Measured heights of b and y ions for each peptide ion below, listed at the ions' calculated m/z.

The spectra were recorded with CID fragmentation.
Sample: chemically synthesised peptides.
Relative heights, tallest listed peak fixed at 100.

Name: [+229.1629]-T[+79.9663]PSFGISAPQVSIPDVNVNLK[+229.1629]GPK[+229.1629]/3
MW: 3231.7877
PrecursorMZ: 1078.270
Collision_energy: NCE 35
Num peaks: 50
376.2757 6 y1
411.1842 17 b1
444.3076 1 y4²⁺
473.3285 7 y2
500.8496 3 y5²⁺
508.2370 1 b2
530.3500 14 y3
557.8711 4 y6²⁺
595.2690 1 b3
607.4053 4 y7²⁺
664.4268 5 y8²⁺
713.9609 35 y9²⁺
742.3374 5 b4
771.4744 4 y10²⁺
799.3589 5 b5
820.0008 55 y11²⁺
876.5428 11 y12²⁺
887.6078 12 y4
912.4429 18 b6
920.0588 16 y13²⁺
969.5930 8 y14²⁺
999.4750 5 b7
1000.6919 9 y5
1033.6223 6 y15²⁺
1082.1487 18 y16²⁺
1114.7349 15 y6
1117.6672 11 y17²⁺
1161.1833 19 y18²⁺
1167.5648 4 b9
1213.8032 6 y7
1217.7253 6 y19²⁺
1246.2361 15 y20²⁺
1295.6234 4 b10
1319.7703 6 y21²⁺
1327.8462 12 y8
1352.2297 9 b21²⁺
1363.2863 2 y22²⁺
1380.7405 4 b22²⁺
1394.6919 5 b11
1411.8126 100 y23²⁺
1426.9146 7 y9
1429.2668 2 b23²⁺
1481.7239 7 b12
1541.9415 4 y10
1594.8080 4 b13
1638.9943 62 y11
1752.0784 2 y12
1806.8877 2 b15
1839.1104 7 y13
1938.1788 1 y14

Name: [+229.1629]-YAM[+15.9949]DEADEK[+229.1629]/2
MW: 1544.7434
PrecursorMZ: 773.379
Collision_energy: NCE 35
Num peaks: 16
376.2757 19 y1
393.2336 15 b1
464.2707 13 b2
505.3183 100 y2
611.3060 3 b3
620.3453 7 y3
691.3824 17 y4
726.3330 28 b4
820.4250 53 y5
855.3756 8 b5
926.4127 4 b6
935.4519 10 y6
1041.4397 52 b7
1082.4873 4 y7
1153.5244 10 y8
1170.4822 8 b8

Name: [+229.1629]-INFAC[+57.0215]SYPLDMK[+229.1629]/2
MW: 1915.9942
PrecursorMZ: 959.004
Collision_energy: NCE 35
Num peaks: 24
343.2543 12 b1
376.2757 17 y1
457.2972 15 b2
507.3162 100 y2
604.3656 24 b3
621.8066 2 y8²⁺
622.3431 13 y3
675.4027 25 b4
735.4272 3 y4
787.8809 1 y11²⁺
832.4800 87 y5
835.4333 22 b5
922.4654 27 b6
995.5433 21 y6
1082.5753 21 y7
1085.5287 44 b7
1182.5815 2 b8
1242.6060 22 y8
1295.6655 9 b9
1313.6431 22 y9
1410.6925 78 b10
1460.7115 10 y10
1541.7330 7 b11
1574.7544 21 y11

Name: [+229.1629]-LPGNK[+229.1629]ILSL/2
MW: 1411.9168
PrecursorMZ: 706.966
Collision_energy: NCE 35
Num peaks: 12
343.2543 55 b1
484.8183 17 b5²⁺
497.3285 1 b3
535.8422 9 y8²⁺
541.3604 42 b6²⁺
597.9023 59 b7²⁺
611.3714 2 b4
641.4184 18 b8²⁺
802.5599 3 y5
916.6029 3 y6
973.6243 4 y7
1070.6771 100 y8

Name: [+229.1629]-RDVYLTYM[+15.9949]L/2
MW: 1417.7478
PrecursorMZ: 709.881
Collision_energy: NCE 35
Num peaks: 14
279.1373 12 y2
438.7607 12 b5²⁺
442.2006 6 y3
489.2845 19 b6²⁺
501.2982 31 b2
570.8162 81 b7²⁺
600.3667 12 b3
644.3339 100 b8²⁺
656.3324 12 y5
763.4300 12 b4
876.5141 25 b5
918.4641 6 y7
977.5618 19 b6
1140.6251 25 b7

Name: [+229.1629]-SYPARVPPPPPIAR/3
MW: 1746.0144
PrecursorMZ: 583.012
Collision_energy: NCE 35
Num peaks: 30
175.1190 4 y1
228.6501 3 y4²⁺
246.1561 1 y2
277.1765 3 y5²⁺
317.2022 4 b1
325.7029 8 y6²⁺
374.2292 10 y7²⁺
402.7319 100 b5²⁺
422.7556 13 y8²⁺
452.2661 36 b6²⁺
456.2929 4 y4
480.2656 16 b2
500.7925 12 b7²⁺
549.3189 15 b8²⁺
550.3404 9 y10²⁺
553.3456 8 y5
597.8453 18 b9²⁺
634.3853 10 y12²⁺
646.3716 17 b10²⁺
648.3555 16 b4
650.3984 21 y6
694.8980 7 b11²⁺
715.9170 10 y13²⁺
747.4512 19 y7
751.4401 35 b12²⁺
786.9586 45 b13²⁺
804.4565 3 b5
844.5040 66 y8
903.5250 4 b6
943.5724 18 y9

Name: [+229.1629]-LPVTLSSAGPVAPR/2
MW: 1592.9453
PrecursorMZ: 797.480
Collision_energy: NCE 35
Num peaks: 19
272.1717 1 y2
343.2543 31 b1
440.3070 1 b2
539.3300 5 y5
596.3515 6 y6
626.3564 1 y13²⁺
640.4232 4 b4
667.3886 4 y7
753.5072 4 b5
754.4206 6 y8
840.5392 3 b6
841.4526 12 y9
927.5712 2 b7
954.5367 6 y10
998.6083 3 b8
1055.6299 14 b9
1154.6528 2 y12
1251.7056 100 y13
1322.7881 3 b12